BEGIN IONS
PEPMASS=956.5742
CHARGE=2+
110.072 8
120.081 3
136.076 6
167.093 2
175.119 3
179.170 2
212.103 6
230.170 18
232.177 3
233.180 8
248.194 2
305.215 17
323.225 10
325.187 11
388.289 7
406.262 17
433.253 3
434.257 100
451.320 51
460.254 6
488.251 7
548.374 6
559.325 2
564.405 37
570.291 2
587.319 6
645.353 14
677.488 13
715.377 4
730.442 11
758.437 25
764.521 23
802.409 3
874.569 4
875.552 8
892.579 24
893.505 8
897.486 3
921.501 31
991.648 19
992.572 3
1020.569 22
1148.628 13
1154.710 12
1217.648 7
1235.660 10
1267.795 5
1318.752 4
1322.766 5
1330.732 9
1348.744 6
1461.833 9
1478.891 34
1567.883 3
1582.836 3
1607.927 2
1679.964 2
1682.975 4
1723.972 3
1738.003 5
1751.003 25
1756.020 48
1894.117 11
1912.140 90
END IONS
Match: [TMTpro]-EPNLYVQSILK[TMTpro] (0.99)
Modified residues: a TMTpro tag on the N-terminus and a TMTpro tag on K11
Calculated mass: 1911.1326 Da
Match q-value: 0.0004
Neutral mass: 1911.134 Da
Peak assignments: 136.076 is imm(Y); 212.103 is int. PN; 305.215 is cleaved tag; 325.187 is int. PNL; 406.262 is a1; 434.257 is b1; 451.320 is y1; 488.251 is int. PNLY; 564.405 is y2; 587.319 is int. PNLYV; 645.353 is b3; 677.488 is y3; 715.377 is int. PNLYVQ; 730.442 is a4; 758.437 is b4; 764.521 is y4; 874.569 is y5-H2O; 875.552 is y5-NH3; 892.579 is y5; 893.505 is a5; 921.501 is b5; 991.648 is y6; 992.572 is a6; 1020.569 is b6; 1148.628 is b7; 1154.710 is y7; 1217.648 is b8-H2O; 1235.660 is b8; 1267.795 is y8; 1330.732 is b9-H2O; 1348.744 is b9; 1461.833 is b10; 1478.891 is y10; 1912.140 is prec

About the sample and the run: Sample: Python bivittatus. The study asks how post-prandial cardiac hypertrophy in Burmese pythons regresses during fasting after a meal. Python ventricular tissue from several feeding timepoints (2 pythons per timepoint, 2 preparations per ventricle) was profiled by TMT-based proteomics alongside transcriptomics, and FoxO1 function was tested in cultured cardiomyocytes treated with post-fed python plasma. Conditions of this sample: material: heart ventricle tissue; mixed: pooled feeding timepoints (TMT multiplex). The protease used was trypsin. The instrument in this experiment was Q Exactive HF-X. Fragment m/z values are singly charged equivalents where a charge could be assigned, and as recorded otherwise.